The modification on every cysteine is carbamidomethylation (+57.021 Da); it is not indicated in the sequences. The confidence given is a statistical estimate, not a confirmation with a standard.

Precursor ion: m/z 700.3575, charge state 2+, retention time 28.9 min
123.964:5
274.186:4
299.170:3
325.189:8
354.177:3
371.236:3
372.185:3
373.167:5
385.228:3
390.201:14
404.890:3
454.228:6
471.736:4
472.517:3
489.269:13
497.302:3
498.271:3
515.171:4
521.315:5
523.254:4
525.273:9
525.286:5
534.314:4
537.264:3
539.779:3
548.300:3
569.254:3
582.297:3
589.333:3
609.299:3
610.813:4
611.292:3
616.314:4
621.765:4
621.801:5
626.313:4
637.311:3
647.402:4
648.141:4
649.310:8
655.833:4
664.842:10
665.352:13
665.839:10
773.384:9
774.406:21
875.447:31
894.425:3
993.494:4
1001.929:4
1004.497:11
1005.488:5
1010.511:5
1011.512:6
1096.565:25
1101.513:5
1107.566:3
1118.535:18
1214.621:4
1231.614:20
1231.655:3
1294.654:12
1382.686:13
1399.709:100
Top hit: APLNETGEVVNEK (very high)
Modified residues: none
Backbone bonds with an ion: 8 of 12
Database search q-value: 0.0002
Protein match: Serine/threonine-protein kinase ATR (ATR, Q13535)
Position in protein: 2575-2587
Protein's organism: Homo sapiens
Neutral mass: 1398.700 Da
Annotation:
1399.71 → precursor
875.45 → y8
774.41 → y7
1231.61 → y11
1118.54 → y10
390.20 → y3
489.27 → y4
1004.50 → y9
664.84 → y12^2
525.27 → b5
325.19 → int. PLN
1011.51 → b10 M+1
454.23 → int. PLNE
1010.51 → b10
1101.51 → y10-NH3
373.17 → y3-NH3
626.31 → b6
655.83 → y12-H2O^2
993.49 → b10-NH3
616.31 → y11^2
372.19 → y3-H2O
609.30 → b6-NH3
894.43 → b9-NH3

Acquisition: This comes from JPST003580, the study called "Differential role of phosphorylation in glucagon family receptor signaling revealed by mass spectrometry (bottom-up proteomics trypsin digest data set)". Sample: Homo sapiens. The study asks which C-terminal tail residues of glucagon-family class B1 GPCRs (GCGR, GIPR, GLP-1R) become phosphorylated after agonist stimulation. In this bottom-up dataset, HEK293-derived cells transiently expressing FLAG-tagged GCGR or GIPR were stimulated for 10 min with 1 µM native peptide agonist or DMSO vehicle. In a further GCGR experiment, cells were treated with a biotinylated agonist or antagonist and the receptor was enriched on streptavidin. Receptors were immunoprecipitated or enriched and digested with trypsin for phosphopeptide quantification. Conditions of this sample: strain: FreeStyle 293-F; material: cells; treatment: biotinylated GCGR agonist; dose: 1 µM; time: 10 min. Digestion: trypsin.